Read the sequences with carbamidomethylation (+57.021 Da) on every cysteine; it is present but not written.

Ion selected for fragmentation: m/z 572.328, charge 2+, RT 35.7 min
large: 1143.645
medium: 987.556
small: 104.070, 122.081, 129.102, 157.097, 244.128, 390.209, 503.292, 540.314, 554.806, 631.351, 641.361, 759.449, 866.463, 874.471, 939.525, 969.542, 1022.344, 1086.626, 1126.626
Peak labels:
129.102  a2
157.097  b2
390.209  y3
503.292  y4
631.351  y5
641.361  b6
759.449  y6
874.471  y7
969.542  b9
987.556  y8
1086.626  y9
1143.645  precursor
Assignment: GVLDKQITNR [very high]
Chemical formula: C48H86N16O16
Calculated monoisotopic mass: 1142.6408 Da
Intensity explained: 90%
Backbone bonds with an ion: 8 of 9
Residues the ladder does not order: T8-N9

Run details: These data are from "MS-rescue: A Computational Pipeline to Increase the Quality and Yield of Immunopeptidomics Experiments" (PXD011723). This one is from Homo sapiens. Experimental condition: strain: Jurkat; material: cells; health: T-cell acute lymphoblastic leukemia; treatment: lysis with sodium deoxycholate; dose: 0.25% (w/v); extract: HLA class I immunoprecipitation (W6/32); fraction: pooled odd fractions. No protease was added before measurement. Instrument = Orbitrap Fusion Lumos.